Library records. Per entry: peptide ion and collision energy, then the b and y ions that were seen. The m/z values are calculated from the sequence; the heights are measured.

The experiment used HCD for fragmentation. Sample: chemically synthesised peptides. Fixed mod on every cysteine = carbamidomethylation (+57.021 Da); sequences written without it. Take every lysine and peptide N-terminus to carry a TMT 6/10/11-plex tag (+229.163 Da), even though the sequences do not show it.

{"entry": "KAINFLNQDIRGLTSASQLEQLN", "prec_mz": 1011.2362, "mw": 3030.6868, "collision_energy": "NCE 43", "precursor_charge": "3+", "msms": [[133.061, 0.670, "y1"], [246.145, 0.190, "y2"], [294.218, 0.120, "b1^2+"], [329.736, 0.250, "b2^2+"], [386.278, 0.260, "b3^2+"], [443.300, 1.000, "b4^2+"], [516.834, 0.630, "b5^2+"], [573.376, 0.250, "b6^2+"], [587.428, 0.700, "b1"], [658.465, 0.360, "b2"], [694.427, 0.100, "b8^2+"], [751.940, 0.650, "b9^2+"], [771.549, 0.200, "b3"], [808.482, 0.100, "b10^2+"], [885.592, 0.330, "b4"], [915.044, 0.030, "b12^2+"], [971.586, 0.060, "b13^2+"], [1022.109, 0.030, "b14^2+"], [1032.661, 0.150, "b5"], [1065.625, 0.090, "b15^2+"], [1101.144, 0.100, "b16^2+"], [1144.660, 0.160, "b17^2+"], [1145.745, 0.090, "b6"], [1208.689, 0.150, "b18^2+"], [1259.788, 0.070, "b7"], [1387.846, 0.040, "b8"], [1502.873, 0.180, "b9"]]}

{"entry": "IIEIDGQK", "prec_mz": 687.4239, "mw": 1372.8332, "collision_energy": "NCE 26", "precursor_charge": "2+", "msms": [[343.254, 0.590, "b1"], [376.276, 0.190, "y1"], [456.338, 0.280, "b2"], [504.334, 0.040, "y2"], [561.356, 1.000, "y3"], [585.381, 0.360, "b3"], [676.383, 0.270, "y4"], [698.465, 0.160, "b4"], [789.467, 0.250, "y5"], [813.492, 0.790, "b5"], [870.513, 0.040, "b6"], [918.509, 0.280, "y6"], [998.572, 0.080, "b7"], [1031.593, 0.540, "y7"]]}

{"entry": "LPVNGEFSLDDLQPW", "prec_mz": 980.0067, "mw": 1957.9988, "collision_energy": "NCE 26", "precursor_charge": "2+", "msms": [[205.097, 0.070, "y1"], [302.150, 1.000, "y2"], [343.254, 0.070, "b1"], [430.208, 0.030, "y3"], [539.375, 0.040, "b3"], [653.418, 0.020, "b4"], [839.482, 0.070, "b6"], [986.551, 0.050, "b7"], [1073.583, 0.020, "b8"], [1186.667, 0.030, "b9"], [1301.694, 0.030, "b10"], [1529.805, 0.030, "b12"], [1657.864, 0.100, "b13"]]}

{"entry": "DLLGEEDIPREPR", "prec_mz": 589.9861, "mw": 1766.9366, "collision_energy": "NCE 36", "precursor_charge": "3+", "msms": [[175.119, 0.160, "y1"], [272.172, 1.000, "y2"], [327.688, 0.100, "y5^2+"], [345.197, 0.140, "b1"], [384.230, 0.610, "y6^2+"], [401.214, 0.020, "y3"], [441.743, 0.070, "y7^2+"], [458.281, 0.140, "b2"], [506.265, 0.070, "y8^2+"], [571.365, 0.160, "b3"], [599.297, 0.020, "y10^2+"], [628.387, 0.110, "b4"], [654.368, 0.040, "y5"], [655.839, 0.030, "y11^2+"], [684.372, 0.160, "b10^2+"], [712.381, 0.090, "y12^2+"], [748.893, 0.270, "b11^2+"], [757.429, 0.140, "b5"], [767.452, 0.030, "y6"], [797.420, 0.030, "b12^2+"], [886.472, 0.050, "b6"], [1001.499, 0.340, "b7"], [1114.583, 0.030, "b8"]]}

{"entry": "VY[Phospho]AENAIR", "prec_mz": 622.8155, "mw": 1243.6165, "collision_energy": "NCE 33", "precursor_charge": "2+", "msms": [[175.119, 1.000, "y1"], [288.203, 0.160, "y2"], [329.239, 0.210, "b1"], [359.240, 0.140, "y3"], [473.283, 0.330, "y4"], [572.268, 0.070, "b2"], [602.326, 0.060, "y5"], [643.305, 0.080, "b3"], [673.363, 0.040, "y6"], [772.348, 0.160, "b4"], [886.391, 0.120, "b5"], [916.392, 0.090, "y7"], [957.428, 0.240, "b6"], [1070.512, 0.170, "b7"]]}

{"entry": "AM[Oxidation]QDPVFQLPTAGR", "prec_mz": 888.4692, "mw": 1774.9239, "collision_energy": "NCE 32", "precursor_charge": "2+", "msms": [[175.119, 0.069, "y1"], [301.207, 0.172, "b1"], [448.243, 0.034, "b2"], [501.278, 0.207, "y5"], [614.362, 0.069, "y6"], [691.328, 0.379, "b4"], [742.421, 0.034, "y7"], [887.449, 0.069, "b6"], [1085.610, 1.000, "y10"], [1162.576, 0.034, "b8"], [1200.637, 0.069, "y11"], [1275.661, 0.034, "b9"], [1328.696, 0.034, "y12"]]}

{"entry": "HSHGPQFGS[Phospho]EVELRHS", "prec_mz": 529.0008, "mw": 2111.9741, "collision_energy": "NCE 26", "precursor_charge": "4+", "msms": [[106.050, 0.150, "y1"], [243.109, 0.070, "y2"], [256.651, 0.320, "y4^2+"], [296.164, 0.430, "b3^2+"], [321.172, 0.400, "y5^2+"], [324.674, 0.410, "b4^2+"], [367.229, 0.080, "b1"], [370.706, 0.560, "y6^2+"], [399.210, 0.210, "y3"], [435.227, 0.180, "y7^2+"], [437.230, 0.310, "b6^2+"], [489.221, 0.130, "y12^3+"], [508.228, 0.340, "y13^3+"], [510.764, 0.190, "b7^2+"], [512.294, 0.600, "y4"], [539.275, 0.160, "b8^2+"], [591.320, 0.890, "b3"], [620.772, 0.130, "y10^2+"], [624.298, 0.310, "b14^3+"], [641.337, 1.000, "y5"], [648.342, 0.120, "b4"], [669.984, 0.160, "b15^3+"], [687.295, 0.170, "b10^2+"], [733.327, 0.140, "y12^2+"], [736.830, 0.180, "b11^2+"], [761.838, 0.200, "y13^2+"]]}

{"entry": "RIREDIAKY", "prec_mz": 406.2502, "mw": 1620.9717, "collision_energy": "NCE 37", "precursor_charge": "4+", "msms": [[182.081, 0.090, "y1"], [193.639, 0.020, "b1^2+"], [262.171, 0.070, "b4^3+"], [300.514, 1.000, "b5^3+"], [328.232, 0.050, "b3^2+"], [338.208, 0.030, "b6^3+"], [361.887, 0.030, "b7^3+"], [392.753, 0.030, "b4^2+"], [450.267, 0.390, "b5^2+"], [480.973, 0.020, "b8^3+"], [506.809, 0.040, "b6^2+"], [539.339, 0.240, "y2"], [542.327, 0.050, "b7^2+"], [610.376, 0.100, "y3"], [723.460, 0.070, "y4"], [1083.647, 0.010, "b7"]]}

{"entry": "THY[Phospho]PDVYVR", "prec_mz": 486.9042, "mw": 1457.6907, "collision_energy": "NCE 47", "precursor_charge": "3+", "msms": [[175.119, 0.640, "y1"], [234.642, 0.200, "b2^2+"], [274.187, 0.130, "y2"], [331.218, 1.000, "b1"], [356.157, 0.100, "b3^2+"], [437.251, 0.180, "y3"], [462.197, 0.100, "b5^2+"], [468.277, 0.670, "b2"], [536.319, 0.370, "y4"], [651.346, 0.170, "y5"], [711.306, 0.030, "b3"], [748.399, 0.110, "y6"]]}

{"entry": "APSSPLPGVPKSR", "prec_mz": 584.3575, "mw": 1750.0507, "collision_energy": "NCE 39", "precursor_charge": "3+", "msms": [[175.119, 0.260, "y1"], [262.151, 0.040, "y2"], [301.207, 0.630, "b1"], [358.734, 0.130, "y4^2+"], [398.260, 0.030, "b2"], [408.269, 0.020, "y5^2+"], [485.292, 0.540, "b3"], [541.848, 0.020, "y8^2+"], [572.324, 1.000, "b4"], [590.374, 0.070, "y9^2+"], [633.890, 0.060, "y10^2+"], [677.406, 0.040, "y11^2+"], [716.462, 0.360, "y4"], [725.933, 0.180, "y12^2+"], [782.461, 0.220, "b6"], [872.552, 0.150, "y6"], [936.535, 0.070, "b8"], [969.604, 0.930, "y7"], [1035.604, 0.020, "b9"], [1082.688, 0.080, "y8"], [1179.741, 0.180, "y9"], [1266.773, 0.020, "y10"], [1353.805, 0.050, "y11"]]}